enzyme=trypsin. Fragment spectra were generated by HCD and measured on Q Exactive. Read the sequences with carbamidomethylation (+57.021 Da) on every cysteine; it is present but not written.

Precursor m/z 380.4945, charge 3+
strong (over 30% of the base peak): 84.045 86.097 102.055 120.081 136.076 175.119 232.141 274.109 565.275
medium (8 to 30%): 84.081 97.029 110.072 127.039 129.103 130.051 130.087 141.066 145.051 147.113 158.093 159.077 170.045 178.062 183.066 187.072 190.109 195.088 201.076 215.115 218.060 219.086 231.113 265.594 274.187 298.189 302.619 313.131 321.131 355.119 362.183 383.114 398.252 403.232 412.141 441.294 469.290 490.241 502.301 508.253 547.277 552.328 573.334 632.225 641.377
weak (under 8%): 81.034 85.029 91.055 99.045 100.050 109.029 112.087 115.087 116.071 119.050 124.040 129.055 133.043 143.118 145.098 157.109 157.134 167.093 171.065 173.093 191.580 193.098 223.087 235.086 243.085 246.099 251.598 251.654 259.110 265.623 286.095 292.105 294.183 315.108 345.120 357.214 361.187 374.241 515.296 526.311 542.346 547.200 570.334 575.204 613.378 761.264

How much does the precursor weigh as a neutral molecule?
Subtract 1.00728 from the m/z and multiply the result by 3: 1138.462 Da.

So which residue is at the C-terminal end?
R = arginine.

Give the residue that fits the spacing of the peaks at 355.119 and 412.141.
The two peaks differ by 57.022; this matches glycine (G), residue mass 57.021.

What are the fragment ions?
84.045 is E-H2O immonium, 102.055 is E immonium, 110.072 is H immonium, 112.087 is R-NH3 immonium, 120.081 is F immonium, 133.043 is C(cam) immonium, 136.076 is Y immonium, 157.109 is y1-H2O, 158.093 is y1-NH3, 167.093 is a2, 175.119 is y1, 178.062 is b3 2+, 190.109 is y3 2+, 195.088 is b2, 215.115 is y2-NH3, 232.141 is y2, 355.119 is b3, 362.183 is y3-NH3, 412.141 is b4, 490.241 is y4-H2O, 508.253 is y4, 565.275 is y5, 575.204 is b5, 632.225 is b6, 761.264 is b7

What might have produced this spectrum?
GHCGYGEFGR 99%

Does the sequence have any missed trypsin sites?
No site was missed.